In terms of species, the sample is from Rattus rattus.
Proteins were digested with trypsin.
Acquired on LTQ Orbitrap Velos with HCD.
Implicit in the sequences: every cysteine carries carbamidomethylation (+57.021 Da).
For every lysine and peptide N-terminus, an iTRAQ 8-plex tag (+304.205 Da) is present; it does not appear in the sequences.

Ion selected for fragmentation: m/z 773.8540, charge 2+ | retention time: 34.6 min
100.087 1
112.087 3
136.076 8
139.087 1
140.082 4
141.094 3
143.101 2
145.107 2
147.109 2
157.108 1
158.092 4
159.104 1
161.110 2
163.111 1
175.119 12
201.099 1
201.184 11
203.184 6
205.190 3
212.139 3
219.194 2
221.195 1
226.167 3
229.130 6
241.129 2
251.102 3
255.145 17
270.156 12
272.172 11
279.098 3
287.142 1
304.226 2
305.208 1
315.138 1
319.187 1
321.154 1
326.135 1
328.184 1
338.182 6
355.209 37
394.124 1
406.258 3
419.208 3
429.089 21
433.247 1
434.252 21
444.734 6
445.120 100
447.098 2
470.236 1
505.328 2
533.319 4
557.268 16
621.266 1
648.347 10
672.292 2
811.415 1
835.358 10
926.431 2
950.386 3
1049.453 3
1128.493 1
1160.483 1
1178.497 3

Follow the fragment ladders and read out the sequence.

The precursor at m/z 773.8540 with charge 2+ has a neutral mass of 1545.693 Da.

The y series goes from the C-terminus, and its starting value is water plus a proton (19.018):
y1 175.119: +156.101 = R
y2 272.172: +97.053 = P
y3 419.208: +147.036 = M(+15.99)
y5 621.266: +202.058 = tentatively A + M, or D + S, order unknown
Remaining mass between the last y ion and MH+: 925.43 = a gap, not read here

b series from the N-terminal end, starting value H+ (1.007):
b1 434.252: +433.245 = E with the terminal +304.21
b2 533.319: +99.067 = V
b3 648.347: +115.028 = D
b4 811.415: +163.068 = Y
b5 926.431: +115.016 = D
b7 1128.493: +202.062 = tentatively A + M, or D + S, order unknown
Delta (MH+ - H2O - last b): 400.20 = a gap, not read here

What the steps support is EVDYD[gap 202.062]M[Oxidation]PR; they leave the rest open.

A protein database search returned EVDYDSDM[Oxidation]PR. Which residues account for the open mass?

202.062: SD, 202.059 by calculation
Calculated mass 1545.692 Da; observed 1545.693 Da.

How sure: 0.99
Peaks accounted for:
R-NH3 immonium: 112.087
Y immonium: 136.076
y1-H2O: 157.108
y1-NH3: 158.092
y1: 175.119
y2-NH3: 255.145
y2: 272.172
intact tag: 305.208
y3-CH4SO: 355.209
internal-DYD: 394.124
a1: 406.258
y3: 419.208
b1: 434.252
y4-CH4SO: 470.236
a2: 505.328
b2: 533.319
y5-CH4SO: 557.268
y5: 621.266
b3: 648.347
y6-CH4SO: 672.292
b4: 811.415
y7-CH4SO: 835.358
b5: 926.431
y8-CH4SO: 950.386
y9-CH4SO: 1049.453
b7: 1128.493